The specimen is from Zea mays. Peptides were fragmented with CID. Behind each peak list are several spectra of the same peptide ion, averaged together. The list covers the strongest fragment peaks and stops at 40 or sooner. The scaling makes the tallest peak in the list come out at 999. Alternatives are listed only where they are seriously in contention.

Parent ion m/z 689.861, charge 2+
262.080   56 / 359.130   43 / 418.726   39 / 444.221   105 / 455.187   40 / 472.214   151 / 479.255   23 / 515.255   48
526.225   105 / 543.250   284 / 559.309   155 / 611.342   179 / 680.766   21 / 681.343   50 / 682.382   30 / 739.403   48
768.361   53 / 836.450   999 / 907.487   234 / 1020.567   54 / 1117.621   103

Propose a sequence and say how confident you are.
1) M[Oxidation]NPLAPGAPPLER (confidence 99%)

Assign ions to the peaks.
262.080 [b2]; 359.130 [b3]; 418.726 [y8²⁺]; 444.221 [a4]; 455.187 [b4-NH3]; 472.214 [b4]; 479.255 [b5-CH4SO]; 515.255 [a5]; 526.225 [b5-NH3]; 543.250 [b5]; 559.309 [y11²⁺]; 611.342 [y5]; 681.343 [p-NH3²⁺]; 682.382 [y6]; 739.403 [y7]; 768.361 [b8]; 836.450 [y8]; 907.487 [y9]; 1020.567 [y10]; 1117.621 [y11]